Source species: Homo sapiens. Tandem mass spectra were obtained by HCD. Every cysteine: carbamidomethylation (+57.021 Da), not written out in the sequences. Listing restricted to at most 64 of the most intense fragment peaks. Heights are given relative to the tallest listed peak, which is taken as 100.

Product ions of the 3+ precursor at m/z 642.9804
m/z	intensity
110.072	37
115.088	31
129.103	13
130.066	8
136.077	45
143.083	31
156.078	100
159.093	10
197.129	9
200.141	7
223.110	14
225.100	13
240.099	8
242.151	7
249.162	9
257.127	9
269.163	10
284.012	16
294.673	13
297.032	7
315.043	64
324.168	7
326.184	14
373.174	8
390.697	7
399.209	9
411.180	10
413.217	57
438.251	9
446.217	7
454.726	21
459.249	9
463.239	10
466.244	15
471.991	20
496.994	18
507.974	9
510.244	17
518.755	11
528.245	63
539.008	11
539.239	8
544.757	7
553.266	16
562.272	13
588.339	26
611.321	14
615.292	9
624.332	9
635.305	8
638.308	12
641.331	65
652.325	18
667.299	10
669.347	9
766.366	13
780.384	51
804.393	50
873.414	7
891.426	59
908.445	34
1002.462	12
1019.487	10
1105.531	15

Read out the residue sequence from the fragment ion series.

The neutral mass calculated from the precursor m/z 642.9804 and charge 3+ is 1925.919 Da.

Reading from the C-terminal end, the y series starts at water plus a proton (19.018):
y1 156.078: +137.060 = H
y2 269.163: +113.085 = L/I
y3 326.184: +57.021 = G
y4 413.217: +87.033 = S
y5 528.245: +115.028 = D
y6 641.331: +113.086 = L/I
y7 804.393: +163.062 = Y
y8 891.426: +87.033 = S
y9 1019.487: +128.061 = Q
From the last y ion up to MH+: 907.44 = an open gap

b ladder, starting at 1.007 for a proton, read from the N-terminus:
b2 143.083: +142.076 = perhaps A + A
b3 242.151: +99.068 = V
b5 466.244: +224.093 = possibly H + S (order not shown)
b6 652.325: +186.081 = W
b7 780.384: +128.059 = Q
b8 908.445: +128.061 = Q

Putting the steps together: <142.076>V<224.093>WQQQSYLDSGLH. This is not a full sequence. Mass does not tell L from I, so L stands for either.

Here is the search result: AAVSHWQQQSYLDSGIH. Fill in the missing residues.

AA accounts for the 142.076 gap (calc. 142.074).
SH accounts for the 224.093 gap (calc. 224.091).
The peptide's calculated mass is 1925.902 Da.

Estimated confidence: 99%
Peak assignments:
m/z 156.08: y_1
m/z 641.33: y_6
m/z 528.25: y_5
m/z 891.43: y_8
m/z 413.22: y_4
m/z 780.38: b_7
m/z 804.39: y_7
m/z 136.08: Y immonium
m/z 110.07: H immonium
m/z 908.45: b_8
m/z 115.09: a_2
m/z 143.08: b_2
m/z 454.73: b_8²⁺
m/z 652.33: b_6
m/z 510.24: y_9²⁺
m/z 553.27: b_10-H2O²⁺
m/z 1105.53: b_10-H2O
m/z 466.24: b_5
m/z 326.18: y_3
m/z 225.10: int SH
m/z 562.27: b_10²⁺
m/z 1002.46: y_9-NH3
m/z 638.31: y_11²⁺
m/z 518.76: b_9²⁺
m/z 411.18: int SHW
m/z 159.09: W immonium
m/z 269.16: y_2
m/z 1019.49: y_9
m/z 624.33: a_6
m/z 257.13: int QQ
m/z 438.25: a_5
m/z 539.24: int SHWQ
m/z 373.17: int LDSG
m/z 324.17: int VSH
m/z 873.41: y_8-H2O
m/z 242.15: b_3
m/z 390.70: b_7²⁺
m/z 446.22: y_8²⁺